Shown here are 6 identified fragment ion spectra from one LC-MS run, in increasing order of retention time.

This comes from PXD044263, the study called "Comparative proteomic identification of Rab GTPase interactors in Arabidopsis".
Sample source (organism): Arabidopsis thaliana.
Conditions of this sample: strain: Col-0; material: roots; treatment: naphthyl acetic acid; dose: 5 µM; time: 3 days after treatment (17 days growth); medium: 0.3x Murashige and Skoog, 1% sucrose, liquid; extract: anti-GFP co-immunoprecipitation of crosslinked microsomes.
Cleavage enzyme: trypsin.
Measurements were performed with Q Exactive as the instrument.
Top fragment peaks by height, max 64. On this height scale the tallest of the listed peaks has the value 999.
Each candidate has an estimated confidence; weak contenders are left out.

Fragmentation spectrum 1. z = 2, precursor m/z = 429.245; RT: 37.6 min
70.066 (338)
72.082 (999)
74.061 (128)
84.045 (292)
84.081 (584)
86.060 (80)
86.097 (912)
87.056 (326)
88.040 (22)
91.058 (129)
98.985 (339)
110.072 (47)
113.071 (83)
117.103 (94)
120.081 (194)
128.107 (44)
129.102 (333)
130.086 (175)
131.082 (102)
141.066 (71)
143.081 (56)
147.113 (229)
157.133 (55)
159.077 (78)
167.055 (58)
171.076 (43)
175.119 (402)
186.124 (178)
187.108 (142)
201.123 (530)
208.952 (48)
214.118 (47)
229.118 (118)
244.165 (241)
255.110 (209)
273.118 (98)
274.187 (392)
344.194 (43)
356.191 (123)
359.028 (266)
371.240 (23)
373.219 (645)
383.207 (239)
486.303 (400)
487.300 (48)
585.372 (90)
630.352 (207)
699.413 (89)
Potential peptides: {"GTNVIPTR": "high"}
Backbone bonds with an ion: 5 of 7
Peak labels: 70.07 P immonium | 72.08 V immonium | 74.06 T immonium | 86.10 L/I immonium | 87.06 N immonium | 131.08 a(2) | 141.07 b(2)-H2O | 159.08 b(2) | 175.12 y(1) | 186.12 int. NV-CO | 214.12 int. NV | 255.11 b(3)-H2O | 273.12 b(3) | 356.19 y(3)-NH3 | 373.22 y(3) | 486.30 y(4) | 585.37 y(5) | 699.41 y(6)

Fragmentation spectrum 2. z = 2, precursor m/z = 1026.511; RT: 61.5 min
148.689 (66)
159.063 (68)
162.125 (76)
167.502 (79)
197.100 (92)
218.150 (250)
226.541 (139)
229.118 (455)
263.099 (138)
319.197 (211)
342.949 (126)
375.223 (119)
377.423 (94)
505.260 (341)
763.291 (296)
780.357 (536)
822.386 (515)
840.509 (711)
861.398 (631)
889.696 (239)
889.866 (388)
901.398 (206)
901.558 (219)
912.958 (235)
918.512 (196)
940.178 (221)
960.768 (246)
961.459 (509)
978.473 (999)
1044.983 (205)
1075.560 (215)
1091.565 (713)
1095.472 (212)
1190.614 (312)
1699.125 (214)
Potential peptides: {"VEFDEGGKVIGVTSEGETAK": "fairly high"}
Backbone bonds with an ion: 8 of 19
Peak labels: 218.15 y(2) | 229.12 b(2) | 319.20 y(3) | 505.26 y(5) | 822.39 y(8) | 961.46 b(9) | 978.47 y(10) | 1091.57 y(11) | 1190.61 y(12)

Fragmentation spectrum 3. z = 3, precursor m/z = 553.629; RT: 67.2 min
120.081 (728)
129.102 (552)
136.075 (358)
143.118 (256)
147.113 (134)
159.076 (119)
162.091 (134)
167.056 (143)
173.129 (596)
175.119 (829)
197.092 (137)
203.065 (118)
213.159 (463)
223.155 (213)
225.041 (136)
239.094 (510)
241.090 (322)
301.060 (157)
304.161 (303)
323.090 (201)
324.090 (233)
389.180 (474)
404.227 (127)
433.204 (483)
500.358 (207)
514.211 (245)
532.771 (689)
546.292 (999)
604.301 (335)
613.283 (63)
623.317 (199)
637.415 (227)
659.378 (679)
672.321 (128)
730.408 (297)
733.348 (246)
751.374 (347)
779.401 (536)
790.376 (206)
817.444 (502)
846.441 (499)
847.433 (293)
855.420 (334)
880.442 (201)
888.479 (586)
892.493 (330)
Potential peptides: {"GKIDSNGVASALLEER": "high"}
Backbone bonds with an ion: 10 of 15
Peak labels: 175.12 y(1) | 304.16 y(2) | 433.20 y(3) | 546.29 y(4) | 623.32 y(12) 2+ | 659.38 y(5) | 672.32 b(7) | 730.41 y(6) | 817.44 y(7) | 888.48 y(8)

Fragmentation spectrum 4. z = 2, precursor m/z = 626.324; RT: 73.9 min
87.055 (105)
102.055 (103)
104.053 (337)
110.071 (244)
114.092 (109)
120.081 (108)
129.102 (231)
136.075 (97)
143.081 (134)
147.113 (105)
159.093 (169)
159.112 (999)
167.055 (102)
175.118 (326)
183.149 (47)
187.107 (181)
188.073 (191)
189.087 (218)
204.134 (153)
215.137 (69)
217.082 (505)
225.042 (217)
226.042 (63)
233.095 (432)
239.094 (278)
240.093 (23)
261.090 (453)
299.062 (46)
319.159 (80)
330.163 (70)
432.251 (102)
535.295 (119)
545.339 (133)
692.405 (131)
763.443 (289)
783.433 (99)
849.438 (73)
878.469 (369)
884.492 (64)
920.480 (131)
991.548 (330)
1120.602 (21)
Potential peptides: {"MELDAFLKER": "high"}
Backbone bonds with an ion: 8 of 9
Peak labels: 102.06 E immonium | 104.05 M immonium | 120.08 F immonium | 175.12 y(1) | 233.10 a(2) | 261.09 b(2) | 432.25 y(3) | 545.34 y(4) | 692.41 y(5) | 763.44 y(6) | 878.47 y(7) | 991.55 y(8) | 1120.60 y(9)

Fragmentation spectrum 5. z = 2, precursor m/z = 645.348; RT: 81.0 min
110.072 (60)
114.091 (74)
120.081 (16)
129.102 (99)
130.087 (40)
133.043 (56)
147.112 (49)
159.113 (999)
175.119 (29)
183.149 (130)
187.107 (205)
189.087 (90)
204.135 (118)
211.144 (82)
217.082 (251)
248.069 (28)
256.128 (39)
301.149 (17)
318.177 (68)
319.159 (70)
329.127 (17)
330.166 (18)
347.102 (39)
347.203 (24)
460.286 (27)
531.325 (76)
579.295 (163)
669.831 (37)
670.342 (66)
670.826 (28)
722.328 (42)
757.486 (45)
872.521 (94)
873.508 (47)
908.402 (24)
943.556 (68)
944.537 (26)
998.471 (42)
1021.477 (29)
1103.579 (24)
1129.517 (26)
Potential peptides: {"VSC[Carbamidomethyl]ADILALATR": "fairly high"}
Backbone bonds with an ion: 8 of 11
Peak labels: 133.04 C(cam) immonium | 159.11 a(2) | 175.12 y(1) | 187.11 b(2) | 248.07 int. SC[Carbamidomethyl] | 329.13 b(3)-H2O | 347.10 int. C[Carbamidomethyl]AD | 347.20 y(3) | 460.29 y(4) | 531.33 y(5) | 757.49 y(7) | 872.52 y(8) | 943.56 y(9) | 1103.58 y(10)

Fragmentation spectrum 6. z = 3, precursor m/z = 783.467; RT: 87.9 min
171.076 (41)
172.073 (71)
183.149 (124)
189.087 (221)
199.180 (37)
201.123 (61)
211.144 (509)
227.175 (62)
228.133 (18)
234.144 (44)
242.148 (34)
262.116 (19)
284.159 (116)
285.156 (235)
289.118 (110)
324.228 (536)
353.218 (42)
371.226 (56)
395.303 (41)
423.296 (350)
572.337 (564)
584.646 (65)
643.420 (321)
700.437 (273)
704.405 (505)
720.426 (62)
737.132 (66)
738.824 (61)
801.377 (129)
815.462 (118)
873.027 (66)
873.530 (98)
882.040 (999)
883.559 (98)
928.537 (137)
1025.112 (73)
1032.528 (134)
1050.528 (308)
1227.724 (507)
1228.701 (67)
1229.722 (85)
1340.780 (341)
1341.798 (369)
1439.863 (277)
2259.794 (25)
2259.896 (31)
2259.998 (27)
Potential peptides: {"TSLNGIPLLVLGNKIDKPGALSK": "fairly high"}
Backbone bonds with an ion: 10 of 22
Peak labels: 171.08 b(2)-H2O | 172.07 int. NG | 183.15 int. IP-CO | 189.09 b(2) | 199.18 int. LL-CO | 201.12 y(4)-NH3 2+ | 211.14 int. IP | 227.18 int. LL | 228.13 int. LN | 234.14 y(2) | 242.15 int. GAL | 284.16 b(3)-H2O | 285.16 int. LNG | 324.23 int. IPL | 423.30 int. PLLV | 572.34 y(6) | 700.44 y(7) | 720.43 y(14) 2+ | 815.46 y(8) | 873.03 y(17)-H2O 2+ | 873.53 y(17)-NH3 2+ | 882.04 y(17) 2+ | 928.54 y(9) | 1227.72 y(12) | 1340.78 y(13) | 1439.86 y(14)